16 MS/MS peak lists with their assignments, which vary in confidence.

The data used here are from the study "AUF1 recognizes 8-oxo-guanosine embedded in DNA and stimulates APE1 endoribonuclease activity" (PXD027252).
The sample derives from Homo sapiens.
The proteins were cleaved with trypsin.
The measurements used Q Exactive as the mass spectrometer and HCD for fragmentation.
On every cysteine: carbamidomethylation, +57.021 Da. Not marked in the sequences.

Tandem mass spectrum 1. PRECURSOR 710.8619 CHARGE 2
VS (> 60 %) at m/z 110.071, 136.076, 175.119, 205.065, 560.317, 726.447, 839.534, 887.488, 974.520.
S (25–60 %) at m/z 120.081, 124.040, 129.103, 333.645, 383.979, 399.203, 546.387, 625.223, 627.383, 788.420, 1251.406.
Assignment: GM[+15.9949]ELSVLDSLNAR
Reliability: 0.99
Interpreted peaks: 175.119 y1, 205.065 b2, 560.317 y5, 788.420 y7, 887.488 y8, 974.520 y9

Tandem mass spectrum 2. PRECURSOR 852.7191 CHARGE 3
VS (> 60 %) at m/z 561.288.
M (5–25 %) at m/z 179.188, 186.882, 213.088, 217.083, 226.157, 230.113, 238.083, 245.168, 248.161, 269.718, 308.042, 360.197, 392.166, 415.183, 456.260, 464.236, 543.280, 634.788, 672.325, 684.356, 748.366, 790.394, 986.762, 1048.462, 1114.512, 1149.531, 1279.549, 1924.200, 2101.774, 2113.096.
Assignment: KPFM[+15.9949]LDEEGDTQTEETQPSETK
Reliability: 0.90
Interpreted peaks: 217.083 internal DT, 226.157 b2, 230.113 internal TQ, 248.161 y2, 392.166 internal PFM[+15.9949], 415.183 internal PSET, 456.260 b4-CH4SO, 464.236 y4, 543.280 y5-H2O, 561.288 y5, 672.325 y6-NH3, 748.366 b6, 790.394 y7, 1114.512 b10-CH4SO, 1149.531 y10, 1279.549 b11

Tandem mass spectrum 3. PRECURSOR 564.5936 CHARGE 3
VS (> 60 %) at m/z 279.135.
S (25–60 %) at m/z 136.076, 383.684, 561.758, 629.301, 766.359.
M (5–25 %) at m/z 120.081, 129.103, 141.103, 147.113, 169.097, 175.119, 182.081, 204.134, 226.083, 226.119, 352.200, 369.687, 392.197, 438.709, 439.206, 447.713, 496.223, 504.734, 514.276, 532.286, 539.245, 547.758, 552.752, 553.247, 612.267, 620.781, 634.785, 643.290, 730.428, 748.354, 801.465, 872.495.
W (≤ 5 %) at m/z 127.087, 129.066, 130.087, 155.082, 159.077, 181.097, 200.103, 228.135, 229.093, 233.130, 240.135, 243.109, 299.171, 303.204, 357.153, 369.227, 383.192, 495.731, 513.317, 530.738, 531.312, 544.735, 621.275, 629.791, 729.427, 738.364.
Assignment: HELAYCLGQMQDAR
Reliability: 0.40
Interpreted peaks: 136.076 imm. Y, 175.119 y1, 181.097 y3++, 226.119 b4++, 352.200 a3, 530.738 y9-H2O++, 612.267 y10-H2O++, 621.275 y10++

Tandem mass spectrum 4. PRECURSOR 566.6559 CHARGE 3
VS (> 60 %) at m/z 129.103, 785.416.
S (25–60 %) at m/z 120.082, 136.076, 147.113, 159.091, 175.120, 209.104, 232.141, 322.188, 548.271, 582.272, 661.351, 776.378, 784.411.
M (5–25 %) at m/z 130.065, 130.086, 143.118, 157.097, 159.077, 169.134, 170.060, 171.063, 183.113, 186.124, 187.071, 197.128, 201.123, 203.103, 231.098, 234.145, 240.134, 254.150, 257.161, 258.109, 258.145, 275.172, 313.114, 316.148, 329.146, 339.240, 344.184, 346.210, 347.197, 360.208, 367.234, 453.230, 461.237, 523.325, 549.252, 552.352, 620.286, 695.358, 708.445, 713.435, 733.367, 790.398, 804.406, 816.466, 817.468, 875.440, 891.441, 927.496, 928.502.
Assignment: GKPVGLVGVTELSDAQK
Reliability: 0.99
Interpreted peaks: 129.103 y1-H2O, 130.086 y1-NH3, 147.113 y1, 183.113 b4-NH3++, 186.124 b2, 254.150 internal PVG, 257.161 y2-H2O, 258.145 y2-NH3, 275.172 y2, 316.148 internal LSD, 344.184 internal TEL, 346.210 y3, 367.234 internal PVGL, 461.237 y4, 523.325 internal PVGLVG, 548.271 y5, 552.352 b6, 661.351 y6, 708.445 b8, 790.398 y7, 891.441 y8

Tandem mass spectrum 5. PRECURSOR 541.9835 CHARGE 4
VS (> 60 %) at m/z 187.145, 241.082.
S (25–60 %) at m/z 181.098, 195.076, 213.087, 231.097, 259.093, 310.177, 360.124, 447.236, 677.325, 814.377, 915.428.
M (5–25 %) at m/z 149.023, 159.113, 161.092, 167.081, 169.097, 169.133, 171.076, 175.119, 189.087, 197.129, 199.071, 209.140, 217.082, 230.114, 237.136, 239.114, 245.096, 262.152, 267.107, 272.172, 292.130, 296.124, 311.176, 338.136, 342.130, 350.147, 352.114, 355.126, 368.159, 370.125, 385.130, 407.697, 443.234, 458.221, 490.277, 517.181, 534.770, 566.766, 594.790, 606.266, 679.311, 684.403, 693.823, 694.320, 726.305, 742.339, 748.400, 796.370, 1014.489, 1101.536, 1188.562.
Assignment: EEEEPM[+15.9949]DTSSVTHTEHYK
Reliability: 0.99
Interpreted peaks: 231.097 a2, 241.082 b2-H2O, 259.093 b2, 310.177 y2, 350.147 internal HTE-H2O, 360.124 internal PM[+15.9949]D, 368.159 internal HTE, 370.125 b3-H2O, 407.697 y6++, 447.236 y3, 458.221 y7++, 517.181 b4, 594.790 y10++, 677.325 y5, 693.823 y12-H2O++, 694.320 y12-NH3++, 796.370 y6-H2O, 814.377 y6, 915.428 y7, 1014.489 y8, 1101.536 y9, 1188.562 y10

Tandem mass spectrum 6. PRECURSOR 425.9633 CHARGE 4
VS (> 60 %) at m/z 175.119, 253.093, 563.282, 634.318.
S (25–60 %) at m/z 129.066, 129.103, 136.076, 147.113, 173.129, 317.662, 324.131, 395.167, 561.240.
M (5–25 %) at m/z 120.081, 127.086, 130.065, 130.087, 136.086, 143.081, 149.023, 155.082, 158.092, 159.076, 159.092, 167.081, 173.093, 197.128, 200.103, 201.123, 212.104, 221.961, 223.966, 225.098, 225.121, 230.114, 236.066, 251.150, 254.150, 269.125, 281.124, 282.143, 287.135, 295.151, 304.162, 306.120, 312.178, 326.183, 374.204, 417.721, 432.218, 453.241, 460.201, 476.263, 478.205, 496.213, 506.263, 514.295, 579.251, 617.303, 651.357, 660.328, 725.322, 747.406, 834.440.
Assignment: DHAATTAGAASLAGGHHR
Reliability: 0.99
Interpreted peaks: 129.066 internal AG, 143.081 internal AA, 155.082 internal AT-H2O, 158.092 y1-NH3, 159.076 internal AS, 173.093 internal AT, 173.129 internal SL-CO, 175.119 y1, 200.103 internal AGA, 201.123 internal SL, 212.104 internal TAG-H2O, 225.098 a2, 225.121 y3++, 230.114 internal TAG, 253.093 b2, 282.143 y5++, 287.135 internal GAAS, 295.151 y2-NH3, 306.120 b3-H2O, 312.178 y2, 317.662 y6++, 324.131 b3, 374.204 y7++, 395.167 b4, 417.721 y8++, 453.241 y9++, 478.205 b5-H2O, 496.213 b5, 506.263 y4, 563.282 y5, 579.251 b6-H2O, 634.318 y6, 725.322 b8, 747.406 y7, 834.440 y8

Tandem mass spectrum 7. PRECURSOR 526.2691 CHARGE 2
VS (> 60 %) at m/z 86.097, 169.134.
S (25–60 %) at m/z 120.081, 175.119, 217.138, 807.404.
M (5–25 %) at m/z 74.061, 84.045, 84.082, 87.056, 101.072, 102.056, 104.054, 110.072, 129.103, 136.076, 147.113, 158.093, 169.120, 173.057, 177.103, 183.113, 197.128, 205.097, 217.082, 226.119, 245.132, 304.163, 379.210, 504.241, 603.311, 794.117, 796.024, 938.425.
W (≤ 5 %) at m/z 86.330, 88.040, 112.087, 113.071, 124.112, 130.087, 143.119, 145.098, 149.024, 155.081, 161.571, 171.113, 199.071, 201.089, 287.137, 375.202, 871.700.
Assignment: LMGFVAEER
Reliability: 0.99
Interpreted peaks: 84.045 imm. E-H2O, 86.097 imm. L/I, 102.056 imm. E, 104.054 imm. M, 112.087 imm. R-NH3, 120.081 imm. F, 143.119 internal VA-CO, 158.093 y1-NH3, 171.113 internal VA, 175.119 y1, 177.103 internal GF-CO, 201.089 internal AE, 205.097 internal GF, 217.138 a2, 245.132 b2, 287.137 y2-NH3, 304.163 y2, 375.202 internal GFVA, 504.241 y4, 603.311 y5, 807.404 y7

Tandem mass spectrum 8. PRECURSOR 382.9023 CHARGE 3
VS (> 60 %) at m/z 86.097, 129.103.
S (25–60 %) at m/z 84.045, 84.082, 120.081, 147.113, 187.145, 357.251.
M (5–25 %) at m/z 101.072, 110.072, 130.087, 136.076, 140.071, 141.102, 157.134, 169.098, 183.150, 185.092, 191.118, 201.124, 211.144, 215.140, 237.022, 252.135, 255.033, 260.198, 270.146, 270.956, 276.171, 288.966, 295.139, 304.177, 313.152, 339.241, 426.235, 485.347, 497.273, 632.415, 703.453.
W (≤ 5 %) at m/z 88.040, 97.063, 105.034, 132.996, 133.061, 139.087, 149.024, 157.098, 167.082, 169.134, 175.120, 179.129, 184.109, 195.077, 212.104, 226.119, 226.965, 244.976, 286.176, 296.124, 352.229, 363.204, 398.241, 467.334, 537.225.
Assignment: QTTLAFKPIK
Reliability: 0.99
Interpreted peaks: 84.045 imm. Q-NH3, 84.082 imm. K-NH3, 86.097 imm. L/I, 101.072 a1, 120.081 imm. F, 129.103 y1-H2O, 130.087 y1-NH3, 147.113 y1, 179.129 y3++, 212.104 b2-H2O, 260.198 y2, 286.176 internal TLA, 313.152 b3-H2O, 339.241 y3-H2O, 352.229 y6++, 357.251 y3, 426.235 b4-H2O, 467.334 y4-H2O, 485.347 y4, 497.273 b5-H2O, 632.415 y5, 703.453 y6

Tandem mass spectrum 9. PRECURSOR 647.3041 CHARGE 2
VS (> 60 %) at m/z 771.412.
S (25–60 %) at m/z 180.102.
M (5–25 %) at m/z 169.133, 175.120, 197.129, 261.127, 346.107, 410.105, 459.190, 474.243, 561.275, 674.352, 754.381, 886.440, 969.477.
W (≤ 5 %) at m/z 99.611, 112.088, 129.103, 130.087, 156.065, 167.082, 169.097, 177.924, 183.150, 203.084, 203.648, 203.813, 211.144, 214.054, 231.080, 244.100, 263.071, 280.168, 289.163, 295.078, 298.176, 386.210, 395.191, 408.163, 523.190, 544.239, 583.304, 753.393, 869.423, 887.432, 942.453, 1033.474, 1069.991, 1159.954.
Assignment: LM[+15.9949]M[+15.9949]DPLSGQNR
Reliability: 0.99
Interpreted peaks: 112.088 imm. R-NH3, 175.120 y1, 183.150 internal PL-CO, 197.129 b2-CH4SO, 211.144 internal PL, 261.127 b2, 263.071 internal M[+15.9949]D, 280.168 internal PLS-H2O, 289.163 y2, 295.078 internal M[+15.9949]M[+15.9949], 298.176 internal PLS, 386.210 y7++, 408.163 b3, 410.105 internal M[+15.9949]M[+15.9949]D, 459.190 b4-CH4SO, 474.243 y4, 523.190 b4, 561.275 y5, 674.352 y6, 754.381 y7-NH3, 771.412 y7, 886.440 y8, 969.477 y9-CH4SO, 1033.474 y9

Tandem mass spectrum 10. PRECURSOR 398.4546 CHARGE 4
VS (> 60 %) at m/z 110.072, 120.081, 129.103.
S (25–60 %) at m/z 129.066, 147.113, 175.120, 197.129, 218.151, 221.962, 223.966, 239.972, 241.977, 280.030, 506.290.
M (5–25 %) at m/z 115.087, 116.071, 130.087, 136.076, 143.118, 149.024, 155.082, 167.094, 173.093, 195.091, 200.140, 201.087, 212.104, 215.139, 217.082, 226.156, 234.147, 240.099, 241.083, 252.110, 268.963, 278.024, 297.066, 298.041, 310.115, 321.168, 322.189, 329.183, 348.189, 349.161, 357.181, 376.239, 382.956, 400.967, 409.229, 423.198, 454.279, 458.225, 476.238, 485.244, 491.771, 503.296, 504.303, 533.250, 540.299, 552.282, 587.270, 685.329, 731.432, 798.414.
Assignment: LEQIDGHIAEHNSK
Reliability: 0.90
Interpreted peaks: 110.072 imm. H, 129.103 y1-H2O, 130.087 y1-NH3, 147.113 y1, 215.139 a2, 234.147 y2, 348.189 y3, 485.244 y4, 685.329 y6, 798.414 y7

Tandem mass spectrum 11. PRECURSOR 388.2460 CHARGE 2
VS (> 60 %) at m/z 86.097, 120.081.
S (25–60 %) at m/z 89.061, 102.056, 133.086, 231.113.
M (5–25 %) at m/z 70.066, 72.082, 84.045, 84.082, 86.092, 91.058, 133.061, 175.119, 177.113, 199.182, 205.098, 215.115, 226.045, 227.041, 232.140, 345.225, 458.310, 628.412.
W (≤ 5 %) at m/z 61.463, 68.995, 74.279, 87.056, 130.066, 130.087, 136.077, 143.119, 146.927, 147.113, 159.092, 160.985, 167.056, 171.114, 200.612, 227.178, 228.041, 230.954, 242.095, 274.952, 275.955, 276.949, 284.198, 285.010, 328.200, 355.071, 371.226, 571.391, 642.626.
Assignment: FGILIGR
Reliability: 0.99
Interpreted peaks: 86.097 imm. L/I, 120.081 imm. F, 143.119 internal GI-CO, 171.114 internal GI, 175.119 y1, 205.098 b2, 215.115 y2-NH3, 232.140 y2, 284.198 internal GIL, 328.200 y3-NH3, 345.225 y3, 458.310 y4, 571.391 y5, 628.412 y6

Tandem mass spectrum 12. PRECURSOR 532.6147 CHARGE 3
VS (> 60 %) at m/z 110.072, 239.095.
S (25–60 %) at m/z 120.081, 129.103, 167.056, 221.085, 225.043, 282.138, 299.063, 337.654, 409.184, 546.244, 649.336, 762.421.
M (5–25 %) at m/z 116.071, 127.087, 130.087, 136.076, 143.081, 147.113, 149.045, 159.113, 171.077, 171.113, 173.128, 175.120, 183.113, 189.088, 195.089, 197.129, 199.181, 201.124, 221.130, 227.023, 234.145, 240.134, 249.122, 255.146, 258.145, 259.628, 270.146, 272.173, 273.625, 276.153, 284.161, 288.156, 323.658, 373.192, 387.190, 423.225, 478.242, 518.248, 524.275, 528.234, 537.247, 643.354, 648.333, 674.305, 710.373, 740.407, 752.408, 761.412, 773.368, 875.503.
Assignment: HGVDHQVISVTFEK
Reliability: 0.99
Interpreted peaks: 110.072 imm. H, 120.081 imm. F, 129.103 y1-H2O, 130.087 y1-NH3, 147.113 y1, 195.089 b2, 258.145 y2-H2O, 270.146 internal SVT-H2O, 273.625 b5++, 276.153 y2, 288.156 internal SVT, 337.654 b6++, 387.190 b7++, 409.184 b4, 423.225 y3, 478.242 b9-H2O++, 518.248 a5, 524.275 y4, 528.234 b5-H2O, 546.244 b5, 674.305 b6, 710.373 y6, 773.368 b7

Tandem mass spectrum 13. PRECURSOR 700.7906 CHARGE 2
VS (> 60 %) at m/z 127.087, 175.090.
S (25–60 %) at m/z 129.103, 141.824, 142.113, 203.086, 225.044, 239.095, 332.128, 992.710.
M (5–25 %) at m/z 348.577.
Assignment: AMEMTWNNM[+15.9949]EK
Reliability: 0.30
Runners-up: AMEM[+15.9949]TWNNMEK (0.30)
The doubt is over which residue is modified.
Interpreted peaks (best match): 129.103 y1-H2O, 175.090 a2, 203.086 b2, 332.128 b3

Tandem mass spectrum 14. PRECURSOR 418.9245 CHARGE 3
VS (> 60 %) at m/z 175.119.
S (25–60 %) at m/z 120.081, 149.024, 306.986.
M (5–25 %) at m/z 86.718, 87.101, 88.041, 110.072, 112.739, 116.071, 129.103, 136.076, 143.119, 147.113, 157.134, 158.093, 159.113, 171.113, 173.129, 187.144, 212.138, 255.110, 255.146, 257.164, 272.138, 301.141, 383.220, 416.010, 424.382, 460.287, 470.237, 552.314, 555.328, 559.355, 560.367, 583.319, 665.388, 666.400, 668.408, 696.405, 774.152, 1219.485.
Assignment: RDPTLLVSVVR
Reliability: 0.99
Interpreted peaks: 88.041 imm. D, 158.093 y1-NH3, 175.119 y1, 255.110 b2-NH3, 257.164 y2-NH3, 272.138 b2, 460.287 y4, 470.237 b4, 555.328 a5, 559.355 y5, 583.319 b5, 668.408 a6, 696.405 b6

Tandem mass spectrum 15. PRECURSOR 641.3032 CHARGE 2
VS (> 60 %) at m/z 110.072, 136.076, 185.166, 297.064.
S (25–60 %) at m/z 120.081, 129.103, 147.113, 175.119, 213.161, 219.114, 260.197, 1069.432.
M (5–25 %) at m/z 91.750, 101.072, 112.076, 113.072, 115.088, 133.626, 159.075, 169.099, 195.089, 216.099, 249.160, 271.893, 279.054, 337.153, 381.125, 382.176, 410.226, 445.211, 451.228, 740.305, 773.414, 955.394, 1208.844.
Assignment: LVNSQCEFER
Reliability: 0.99
Interpreted peaks: 101.072 imm. Q, 120.081 imm. F, 175.119 y1, 185.166 a2, 213.161 b2, 451.228 y3, 740.305 y5, 955.394 y7, 1069.432 y8

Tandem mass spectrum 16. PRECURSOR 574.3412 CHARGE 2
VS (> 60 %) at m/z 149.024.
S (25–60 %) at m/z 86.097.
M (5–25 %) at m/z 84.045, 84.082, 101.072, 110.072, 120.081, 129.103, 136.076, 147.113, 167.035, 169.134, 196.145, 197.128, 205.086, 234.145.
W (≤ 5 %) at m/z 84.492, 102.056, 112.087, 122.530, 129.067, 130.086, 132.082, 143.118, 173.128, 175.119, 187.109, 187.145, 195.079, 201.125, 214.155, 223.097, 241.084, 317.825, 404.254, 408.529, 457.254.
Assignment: unknown